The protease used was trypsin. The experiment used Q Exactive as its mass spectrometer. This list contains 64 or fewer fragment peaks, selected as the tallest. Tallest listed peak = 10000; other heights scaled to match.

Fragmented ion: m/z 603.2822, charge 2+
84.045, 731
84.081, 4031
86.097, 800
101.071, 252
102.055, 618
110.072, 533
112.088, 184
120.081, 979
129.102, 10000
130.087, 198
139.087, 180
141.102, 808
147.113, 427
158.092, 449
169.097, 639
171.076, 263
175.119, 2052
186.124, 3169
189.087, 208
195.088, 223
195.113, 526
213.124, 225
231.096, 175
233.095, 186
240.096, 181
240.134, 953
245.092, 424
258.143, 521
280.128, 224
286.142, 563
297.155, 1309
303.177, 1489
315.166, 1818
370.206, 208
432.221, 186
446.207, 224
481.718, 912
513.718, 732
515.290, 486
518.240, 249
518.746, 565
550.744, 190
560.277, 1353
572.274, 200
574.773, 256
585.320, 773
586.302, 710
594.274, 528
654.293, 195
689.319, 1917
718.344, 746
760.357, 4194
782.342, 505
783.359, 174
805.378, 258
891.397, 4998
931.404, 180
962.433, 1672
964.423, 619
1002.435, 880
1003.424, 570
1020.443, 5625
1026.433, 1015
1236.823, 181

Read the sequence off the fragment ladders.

The 2+ precursor at m/z 603.2822 corresponds to a neutral mass of 1204.550 Da.

With water plus a proton (19.018) as the starting point, the y ladder from the C-terminus reads:
y1 175.119: +156.101 = R
y2 303.177: +128.058 = Q
y3 432.221: +129.044 = E
y4 560.277: +128.056 = Q
y5 689.319: +129.042 = E
y6 760.357: +71.038 = A
y7 891.397: +131.040 = M
y8 1020.443: +129.046 = E
From the end of the y ladder to the whole peptide (MH+): 185.11 = a gap, perhaps G + K

b series, read from the N-terminus, starting from a proton (1.007):
b2 186.124: +185.117 = a gap, perhaps G + K
b3 315.166: +129.042 = E
b4 446.207: +131.041 = M

Together the steps give (185.117 Da)EMAEQEQR, with each open stretch written as its mass.

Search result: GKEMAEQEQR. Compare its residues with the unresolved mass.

GK accounts for the 185.117 gap (calc. 185.116).
Whole peptide: calculated 1204.551 Da, measured 1204.550.

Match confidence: 99%
Peak identities:
1020.443 y8
891.397 y7
760.357 y6
84.081 Imm-K-NH3
186.124 b2
175.119 y1
689.319 y5
315.166 b3
303.177 y2
560.277 y4
297.155 b3-H2O
240.134 internal KE-H2O
1002.435 y8-H2O
84.045 Imm-E-H2O
169.097 b2-NH3
102.055 Imm-E
1003.424 y8-NH3
594.274 prec-H2O^2+
258.143 internal KE
158.092 y1-NH3
574.773 y9^2+
101.071 Imm-Q
446.207 b4
432.221 y3
112.088 Imm-R-NH3